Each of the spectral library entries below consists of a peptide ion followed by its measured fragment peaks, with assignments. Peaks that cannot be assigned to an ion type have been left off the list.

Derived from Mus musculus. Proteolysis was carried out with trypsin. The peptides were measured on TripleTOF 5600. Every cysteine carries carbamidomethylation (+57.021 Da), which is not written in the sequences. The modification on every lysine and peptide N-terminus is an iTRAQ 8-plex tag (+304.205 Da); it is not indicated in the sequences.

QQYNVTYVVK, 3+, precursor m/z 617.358
136.076  1.000 (Y immonium)
405.276  0.103 (a1)
433.269  0.904 (b1)
451.315  0.688 (y1)
533.337  0.090 (a2)
550.380  0.631 (y2)
561.328  0.808 (b2)
649.454  0.335 (y3)
696.399  0.101 (a3)
724.404  0.225 (b3)
812.525  0.121 (y4)
838.437  0.879 (b4)
937.496  0.108 (b5)
1020.540  0.089 (b6-H2O)
1038.554  0.164 (b6)
Posterior probability: 0.99

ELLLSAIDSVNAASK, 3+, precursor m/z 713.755
434.249  0.272 (b1)
451.316  0.638 (y1)
538.355  0.545 (y2)
547.338  0.408 (b2)
609.382  0.285 (y3)
632.424  0.166 (a3)
660.421  1.000 (b3)
680.432  0.285 (y4)
740.409  0.275 (y12 2+)
773.513  0.452 (b4)
794.478  0.257 (y5)
842.540  0.392 (b5-H2O)
913.572  0.210 (b6-H2O)
931.564  0.180 (b6)
1044.647  0.165 (b7)
1228.690  0.211 (b9-H2O)
Posterior probability: 0.99

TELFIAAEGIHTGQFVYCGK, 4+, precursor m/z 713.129
110.071  0.518 (H immonium)
136.076  0.891 (Y immonium)
305.211  0.355 (whole tag)
451.315  0.462 (y1)
508.334  0.786 (y2)
535.302  0.550 (b2)
620.385  0.283 (a3)
648.377  0.683 (b3)
668.369  0.754 (y3)
767.457  0.359 (a4)
794.450  0.248 (b12 2+)
795.442  0.854 (b4)
831.447  0.586 (y4)
908.518  0.336 (b5)
960.504  0.267 (b15 2+)
979.560  0.435 (b6)
1236.655  0.336 (b9)
1349.744  0.346 (b10)
1772.931  1.000 (b14)
2019.064  0.336 (b16)
Posterior probability: 0.99

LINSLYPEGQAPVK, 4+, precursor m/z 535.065
136.075  0.353 (Y immonium)
199.107  0.158 (internal PE-CO)
227.102  0.224 (internal PE)
284.125  0.126 (internal PEG)
305.212  0.239 (whole tag)
412.181  0.130 (internal PEGQ)
418.295  0.726 (b1)
451.318  1.000 (y1)
483.217  0.107 (internal PEGQA)
531.382  0.428 (b2)
550.391  0.158 (y2)
645.416  0.194 (b3)
647.442  0.594 (y3)
714.448  0.272 (b4-H2O)
718.479  0.103 (y4)
732.447  0.233 (b4)
827.525  0.122 (b5-H2O)
845.540  0.202 (b5)
1008.598  0.096 (b6)
Posterior probability: 0.99